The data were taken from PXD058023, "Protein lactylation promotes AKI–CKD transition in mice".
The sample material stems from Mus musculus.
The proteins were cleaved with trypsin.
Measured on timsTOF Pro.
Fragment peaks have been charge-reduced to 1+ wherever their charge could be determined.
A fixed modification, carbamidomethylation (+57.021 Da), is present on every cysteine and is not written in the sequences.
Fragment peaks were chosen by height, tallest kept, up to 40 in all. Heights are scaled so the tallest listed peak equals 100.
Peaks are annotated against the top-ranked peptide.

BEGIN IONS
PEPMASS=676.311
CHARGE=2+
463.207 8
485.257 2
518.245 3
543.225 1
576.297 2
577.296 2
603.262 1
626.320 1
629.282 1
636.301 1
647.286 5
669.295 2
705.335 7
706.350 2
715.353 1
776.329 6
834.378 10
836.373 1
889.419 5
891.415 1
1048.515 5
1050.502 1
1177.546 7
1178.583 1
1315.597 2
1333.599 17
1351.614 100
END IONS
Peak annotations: 463.207 [y3], 518.245 [b4], 576.297 [y4], 629.282 [b5-18], 647.286 [b5], 705.335 [y5], 776.329 [b6], 834.378 [y6], 889.419 [b7], 1048.515 [y7], 1177.546 [y8], 1351.614 [precursor]
Peptide matches:
- SSEK[+86.0368]EELCQR (prob. 90%)
Mods: hydroxyisobutyrylation on K4
Molecular formula: C53H90N16O23S
Calculated monoisotopic mass: 1350.6085 Da
Observed mass: 1350.607 Da
Residues the ladder does not order: C8-R10